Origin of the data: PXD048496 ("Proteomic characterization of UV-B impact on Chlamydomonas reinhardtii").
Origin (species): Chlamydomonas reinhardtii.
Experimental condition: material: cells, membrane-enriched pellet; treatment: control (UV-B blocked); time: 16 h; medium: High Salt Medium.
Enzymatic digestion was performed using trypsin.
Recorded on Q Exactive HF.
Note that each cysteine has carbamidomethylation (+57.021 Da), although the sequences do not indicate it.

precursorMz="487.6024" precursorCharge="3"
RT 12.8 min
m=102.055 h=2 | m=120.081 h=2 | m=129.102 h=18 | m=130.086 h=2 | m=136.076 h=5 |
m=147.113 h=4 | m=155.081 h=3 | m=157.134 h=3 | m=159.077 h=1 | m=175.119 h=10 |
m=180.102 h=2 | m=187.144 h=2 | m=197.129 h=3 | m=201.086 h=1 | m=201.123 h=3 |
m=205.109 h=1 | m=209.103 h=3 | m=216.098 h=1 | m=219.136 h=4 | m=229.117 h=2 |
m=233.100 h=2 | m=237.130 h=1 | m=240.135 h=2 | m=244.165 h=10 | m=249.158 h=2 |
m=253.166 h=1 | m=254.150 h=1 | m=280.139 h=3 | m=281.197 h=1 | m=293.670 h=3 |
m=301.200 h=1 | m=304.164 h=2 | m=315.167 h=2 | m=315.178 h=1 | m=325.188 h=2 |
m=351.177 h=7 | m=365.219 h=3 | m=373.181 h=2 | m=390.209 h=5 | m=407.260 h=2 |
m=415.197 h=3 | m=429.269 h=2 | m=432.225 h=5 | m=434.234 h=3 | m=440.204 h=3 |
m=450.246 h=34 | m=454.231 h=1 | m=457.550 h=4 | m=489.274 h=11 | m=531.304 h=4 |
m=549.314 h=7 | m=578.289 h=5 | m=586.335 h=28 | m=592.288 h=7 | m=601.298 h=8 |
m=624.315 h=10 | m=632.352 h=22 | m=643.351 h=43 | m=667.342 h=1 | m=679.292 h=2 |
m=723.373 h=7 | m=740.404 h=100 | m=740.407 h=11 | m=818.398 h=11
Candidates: {"HAAAVVTAPGPVSQR": "confident"}
PTMs: none | Molecular formula: C63H105N21O19 | Intensity explained: 66% | Cleavages seen: 11 of 14 | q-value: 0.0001 | Protein match: Uncharacterized protein (CHLRE_10g466500v5, A8I1R6) | Protein positions: 48-62 | Species: Chlamydomonas reinhardtii
Fragment ions: 740.40 is y7, 643.35 is y6, 450.25 is b5, 586.34 is y5, 632.35 is b7-H2O, 489.27 is y4, 175.12 is y1, 549.31 is b6, 723.37 is y7-NH3, 351.18 is b4, 390.21 is y3, 531.30 is b6-H2O, 293.67 is y5 2+, 155.08 is int PG, 209.10 is b2, 280.14 is b3, 197.13 is int PV, 201.12 is int VT, 373.18 is y3-NH3, 315.17 is int VSQ, 254.15 is int GPV, 216.10 is int SQ